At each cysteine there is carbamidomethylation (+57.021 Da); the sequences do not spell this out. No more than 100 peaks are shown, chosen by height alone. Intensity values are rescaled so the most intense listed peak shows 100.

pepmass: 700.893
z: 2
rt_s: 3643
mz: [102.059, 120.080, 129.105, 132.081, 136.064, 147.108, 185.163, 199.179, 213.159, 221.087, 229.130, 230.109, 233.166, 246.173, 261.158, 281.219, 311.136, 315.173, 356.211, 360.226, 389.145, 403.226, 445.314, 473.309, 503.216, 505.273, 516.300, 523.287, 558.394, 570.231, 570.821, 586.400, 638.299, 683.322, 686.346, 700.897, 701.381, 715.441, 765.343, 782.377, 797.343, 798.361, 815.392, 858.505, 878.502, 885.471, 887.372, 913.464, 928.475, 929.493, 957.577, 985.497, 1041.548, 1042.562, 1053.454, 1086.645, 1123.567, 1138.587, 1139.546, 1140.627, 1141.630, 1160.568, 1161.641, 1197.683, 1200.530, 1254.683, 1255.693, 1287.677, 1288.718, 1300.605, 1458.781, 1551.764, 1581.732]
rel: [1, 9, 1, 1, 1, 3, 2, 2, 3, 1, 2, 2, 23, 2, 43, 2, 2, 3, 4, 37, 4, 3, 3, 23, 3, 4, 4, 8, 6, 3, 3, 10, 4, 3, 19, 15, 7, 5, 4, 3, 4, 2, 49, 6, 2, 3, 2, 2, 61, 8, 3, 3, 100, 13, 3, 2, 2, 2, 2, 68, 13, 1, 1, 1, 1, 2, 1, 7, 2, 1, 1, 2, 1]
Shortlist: {"LFVLLEYNYVK": "high"}
Theoretical neutral mass: 1399.7751 Da
Explained intensity: 80%
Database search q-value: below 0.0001
Order not shown by the fragments: N8-V10
Fragment ions: 120.080 is immonium F, 185.163 is int(VL-CO), 213.159 is int(VL), 233.166 is a2, 261.158 is b2, 360.226 is b3, 445.314 is a4, 473.309 is b4, 505.273 is y4-H2O, 523.287 is y4, 570.821 is y9(2+), 586.400 is b5, 686.346 is y5, 700.897 is precursor(2+), 715.441 is b6, 798.361 is y6-NH3, 815.392 is y6, 878.502 is b7, 928.475 is y7, 1041.548 is y8, 1138.587 is b9-NH3, 1140.627 is y9, 1141.630 is y9 13C, 1254.683 is b10, 1255.693 is b10 13C, 1287.677 is y10

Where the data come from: The proteins had been digested by trypsin.